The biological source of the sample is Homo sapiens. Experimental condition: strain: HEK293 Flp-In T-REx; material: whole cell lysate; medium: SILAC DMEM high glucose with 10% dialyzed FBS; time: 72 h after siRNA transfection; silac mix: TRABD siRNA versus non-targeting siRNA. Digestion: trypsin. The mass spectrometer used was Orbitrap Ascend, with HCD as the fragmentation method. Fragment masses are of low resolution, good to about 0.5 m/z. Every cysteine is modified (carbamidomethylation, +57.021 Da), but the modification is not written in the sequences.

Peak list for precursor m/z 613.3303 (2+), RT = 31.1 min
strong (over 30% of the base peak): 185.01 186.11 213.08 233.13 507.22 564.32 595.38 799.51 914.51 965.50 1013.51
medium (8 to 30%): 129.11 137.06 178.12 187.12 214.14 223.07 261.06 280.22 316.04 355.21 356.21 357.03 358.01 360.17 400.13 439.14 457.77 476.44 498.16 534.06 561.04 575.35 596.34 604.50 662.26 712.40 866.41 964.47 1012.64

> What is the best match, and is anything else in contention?
#1 LVVDSHVQYR[Label:13C(6)15N(4)], probability 0.99

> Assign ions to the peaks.
y1 = 185.01; b2 = 213.08; y7^2 = 457.77; y3 = 476.44; y8^2 = 507.22; y4 = 575.35; precursor-H2O^2 = 604.50; y5 = 712.40; y6 = 799.51; y7 = 914.51; y8 = 1013.51

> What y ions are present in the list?
y1, y3, y4, y5, y6, y7 and y8.

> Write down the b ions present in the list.
b2.

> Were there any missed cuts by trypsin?
None present.

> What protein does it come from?
Pre-mRNA-processing-splicing factor 8 (PRPF8, Q6P2Q9), residues 556 to 565.